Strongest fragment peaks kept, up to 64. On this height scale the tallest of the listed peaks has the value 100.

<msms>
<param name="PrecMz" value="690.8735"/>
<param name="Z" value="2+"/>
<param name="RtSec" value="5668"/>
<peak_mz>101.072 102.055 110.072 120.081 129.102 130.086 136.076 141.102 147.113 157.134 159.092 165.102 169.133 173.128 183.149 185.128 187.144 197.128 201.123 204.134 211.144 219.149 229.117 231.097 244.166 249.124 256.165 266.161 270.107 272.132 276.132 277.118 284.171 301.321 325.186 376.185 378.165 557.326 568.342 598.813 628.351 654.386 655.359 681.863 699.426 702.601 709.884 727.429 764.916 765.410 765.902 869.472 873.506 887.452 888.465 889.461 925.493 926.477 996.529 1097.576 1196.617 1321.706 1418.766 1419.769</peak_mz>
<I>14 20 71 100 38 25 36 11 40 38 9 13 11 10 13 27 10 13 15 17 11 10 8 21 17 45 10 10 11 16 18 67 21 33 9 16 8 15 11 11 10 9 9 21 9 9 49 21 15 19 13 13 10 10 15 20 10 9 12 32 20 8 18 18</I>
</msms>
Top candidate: AIAEAWARLDHK (secure)
Backbone bonds with an ion: 8 of 11
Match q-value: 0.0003
Peptide ends: one end was not made by the enzyme
Residues the ladder does not order: W6-R8, L9-D10
Annotation: Imm-E (102.055), Imm-H (110.072), y1-H2O (129.102), y1-NH3 (130.086), y1 (147.113), a2 (157.134), Imm-W (159.092), b2 (185.128), b3 (256.165), y2-H2O (266.161), y2 (284.171), y10^2+ (598.813), y11^2+ (655.359), precursor-H2O^2+ (681.863), b8 (869.472), y7 (925.493), y8 (996.529), b10 (1097.576), y10 (1196.617)

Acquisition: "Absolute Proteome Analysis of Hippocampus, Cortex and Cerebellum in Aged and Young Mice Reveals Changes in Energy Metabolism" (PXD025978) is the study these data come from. The analysed material came from Mus musculus. Peptides were generated by digestion with trypsin. Which instrument and fragmentation? Q Exactive HF and HCD.